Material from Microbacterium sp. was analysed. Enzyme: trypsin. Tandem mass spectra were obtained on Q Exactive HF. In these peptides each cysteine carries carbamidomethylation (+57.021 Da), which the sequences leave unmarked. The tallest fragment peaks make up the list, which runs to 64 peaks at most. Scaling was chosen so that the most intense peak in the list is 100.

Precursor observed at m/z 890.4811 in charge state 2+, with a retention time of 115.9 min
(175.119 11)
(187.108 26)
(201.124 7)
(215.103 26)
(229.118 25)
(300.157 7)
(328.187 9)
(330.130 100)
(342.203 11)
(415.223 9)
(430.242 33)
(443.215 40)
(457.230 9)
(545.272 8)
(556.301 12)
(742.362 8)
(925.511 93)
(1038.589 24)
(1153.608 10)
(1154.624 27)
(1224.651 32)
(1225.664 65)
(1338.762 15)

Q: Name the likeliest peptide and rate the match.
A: DVDLLADIPLAVDGTPR
Match confidence: firm, 99%

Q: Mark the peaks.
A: 330.130 -> b3; 925.511 -> y9; 443.215 -> b4; 430.242 -> y4; 1224.651 -> y12; 187.108 -> a2; 215.103 -> b2; 229.118 -> internal DL; 1038.589 -> y10; 556.301 -> b5; 342.203 -> internal DLL; 175.119 -> y1; 415.223 -> a4; 328.187 -> internal VDL; 742.362 -> b7; 545.272 -> y5; 201.124 -> internal DL-CO; 300.157 -> internal LAD

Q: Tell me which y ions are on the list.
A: y1, y4, y5, y9, y10 and y12.